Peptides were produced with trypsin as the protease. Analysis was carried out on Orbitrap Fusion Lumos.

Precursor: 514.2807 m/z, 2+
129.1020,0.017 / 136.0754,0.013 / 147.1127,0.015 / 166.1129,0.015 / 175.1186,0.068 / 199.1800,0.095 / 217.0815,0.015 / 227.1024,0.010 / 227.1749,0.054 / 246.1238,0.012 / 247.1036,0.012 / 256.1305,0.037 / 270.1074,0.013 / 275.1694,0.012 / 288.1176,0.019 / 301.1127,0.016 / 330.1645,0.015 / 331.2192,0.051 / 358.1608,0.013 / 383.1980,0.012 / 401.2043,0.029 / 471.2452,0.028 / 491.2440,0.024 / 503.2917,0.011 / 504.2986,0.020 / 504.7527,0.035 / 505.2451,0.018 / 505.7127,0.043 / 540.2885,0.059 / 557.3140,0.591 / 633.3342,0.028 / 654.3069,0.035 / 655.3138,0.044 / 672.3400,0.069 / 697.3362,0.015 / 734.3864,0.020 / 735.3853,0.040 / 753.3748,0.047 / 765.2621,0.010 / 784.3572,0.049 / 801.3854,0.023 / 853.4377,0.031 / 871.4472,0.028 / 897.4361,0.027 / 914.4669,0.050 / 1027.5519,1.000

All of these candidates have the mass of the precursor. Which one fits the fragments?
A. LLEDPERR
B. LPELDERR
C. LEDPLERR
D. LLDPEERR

It's A: LLEDPERR.

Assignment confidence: confident
Peak annotations: 175.1186 is y1; 199.1800 is a2; 227.1024 is internal PE; 227.1749 is b2; 331.2192 is y2; 358.1608 is internal LED; 471.2452 is b4; 540.2885 is y4-NH3; 557.3140 is y4; 655.3138 is y5-NH3; 672.3400 is y5; 697.3362 is b6; 784.3572 is y6-NH3; 801.3854 is y6; 853.4377 is b7; 897.4361 is y7-NH3; 914.4669 is y7; 1027.5519 is parent